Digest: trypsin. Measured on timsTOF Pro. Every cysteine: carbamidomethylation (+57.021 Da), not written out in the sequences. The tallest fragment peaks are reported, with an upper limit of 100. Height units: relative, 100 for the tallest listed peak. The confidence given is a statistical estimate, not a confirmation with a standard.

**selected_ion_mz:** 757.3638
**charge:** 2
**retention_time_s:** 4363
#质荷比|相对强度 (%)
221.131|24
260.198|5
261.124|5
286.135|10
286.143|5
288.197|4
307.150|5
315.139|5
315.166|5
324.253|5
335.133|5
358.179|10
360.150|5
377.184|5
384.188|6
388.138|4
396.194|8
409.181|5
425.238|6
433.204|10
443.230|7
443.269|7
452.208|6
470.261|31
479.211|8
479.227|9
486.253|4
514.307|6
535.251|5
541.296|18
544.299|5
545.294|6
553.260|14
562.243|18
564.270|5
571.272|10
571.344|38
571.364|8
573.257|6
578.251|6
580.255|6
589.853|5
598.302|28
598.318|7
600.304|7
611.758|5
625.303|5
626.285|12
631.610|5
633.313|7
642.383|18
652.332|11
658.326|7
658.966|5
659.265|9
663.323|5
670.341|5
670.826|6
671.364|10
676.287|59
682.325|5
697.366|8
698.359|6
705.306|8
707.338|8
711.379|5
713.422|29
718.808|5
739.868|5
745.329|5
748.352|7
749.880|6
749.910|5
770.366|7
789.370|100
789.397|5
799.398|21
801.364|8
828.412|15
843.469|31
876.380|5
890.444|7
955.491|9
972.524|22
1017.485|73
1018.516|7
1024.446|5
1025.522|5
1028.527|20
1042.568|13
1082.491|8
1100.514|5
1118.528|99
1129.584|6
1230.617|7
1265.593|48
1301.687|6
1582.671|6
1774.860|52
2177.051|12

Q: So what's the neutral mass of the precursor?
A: Applying (m/z − 1.00728) × 2 yields 1512.713 Da.

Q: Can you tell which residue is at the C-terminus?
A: It is arginine (R).

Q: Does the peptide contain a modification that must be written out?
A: No, none.

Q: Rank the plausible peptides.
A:
1. TFFTEVLNEEER [0.99]

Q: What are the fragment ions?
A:
789.370 → y6
1118.528 → y9
1017.485 → y8
676.287 → y5
1265.593 → y10
221.131 → a2
562.243 → y4
626.285 → b5
433.204 → y3
659.265 → y5-NH3
479.227 → b4-H2O
707.338 → b6-H2O
396.194 → b3
748.352 → parent-H2O²⁺
633.313 → y10²⁺
1100.514 → y9-H2O

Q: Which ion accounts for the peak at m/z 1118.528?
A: m/z 1118.528 is labelled y9, which refers to the last 9 residues (TEVLNEEER), charge 1+.

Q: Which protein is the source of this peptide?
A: Catalase (LOC110486039, A0A8C7U2V0, Oncorhynchus mykiss), residues 433 to 444; the same sequence is also encoded elsewhere (other genes: 6).